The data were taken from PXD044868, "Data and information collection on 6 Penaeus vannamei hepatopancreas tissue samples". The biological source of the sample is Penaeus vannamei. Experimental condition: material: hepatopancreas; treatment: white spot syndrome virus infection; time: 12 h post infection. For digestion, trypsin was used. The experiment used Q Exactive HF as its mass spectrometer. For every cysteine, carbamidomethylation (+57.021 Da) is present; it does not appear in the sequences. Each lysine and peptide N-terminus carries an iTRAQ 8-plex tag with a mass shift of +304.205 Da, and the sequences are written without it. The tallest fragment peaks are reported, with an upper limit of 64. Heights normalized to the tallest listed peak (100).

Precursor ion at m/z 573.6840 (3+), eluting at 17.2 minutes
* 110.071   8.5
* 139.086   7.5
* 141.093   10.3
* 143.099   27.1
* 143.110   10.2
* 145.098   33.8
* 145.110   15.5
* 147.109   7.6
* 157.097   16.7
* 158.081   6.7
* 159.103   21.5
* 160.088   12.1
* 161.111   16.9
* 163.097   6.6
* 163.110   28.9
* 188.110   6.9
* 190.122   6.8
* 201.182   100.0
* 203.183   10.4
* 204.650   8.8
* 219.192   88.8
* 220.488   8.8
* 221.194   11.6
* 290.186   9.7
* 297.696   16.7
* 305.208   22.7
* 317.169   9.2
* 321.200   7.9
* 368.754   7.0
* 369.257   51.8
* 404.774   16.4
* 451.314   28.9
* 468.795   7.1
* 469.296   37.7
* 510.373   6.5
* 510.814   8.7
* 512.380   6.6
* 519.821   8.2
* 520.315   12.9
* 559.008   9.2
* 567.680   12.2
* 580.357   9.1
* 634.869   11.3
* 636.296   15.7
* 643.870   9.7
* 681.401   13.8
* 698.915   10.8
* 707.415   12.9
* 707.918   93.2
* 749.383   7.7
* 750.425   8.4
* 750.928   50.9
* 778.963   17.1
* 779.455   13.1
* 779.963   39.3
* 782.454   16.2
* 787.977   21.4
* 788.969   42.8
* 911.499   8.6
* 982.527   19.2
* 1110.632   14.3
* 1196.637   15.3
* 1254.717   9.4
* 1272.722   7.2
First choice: KAETTEK
Probability correct: 99%
Lower-ranked matches: none close
Mods: only the fixed ones
Theoretical neutral mass: 1718.0342 Da
Mass error: -2.4 ppm
Explained intensity: 22%
Bonds covered: 6 of 6
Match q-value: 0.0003
From protein: Beta-thymosin 3 (C7M84_021315, A0A423U8V3)
Taxon: Penaeus vannamei
Stretches of unproven order: none
Matched peaks:
- 369.257: b1^2
- 469.296: b3^2
- 451.314: y1
- 305.208: cleaved tag
- 982.527: y6
- 404.774: b2^2
- 782.454: y4
- 681.401: y3
- 567.680: parent-H2O^3
- 634.869: b6^2
- 580.357: y2
- 510.814: b4-H2O^2
- 911.499: y5
- 519.821: b4^2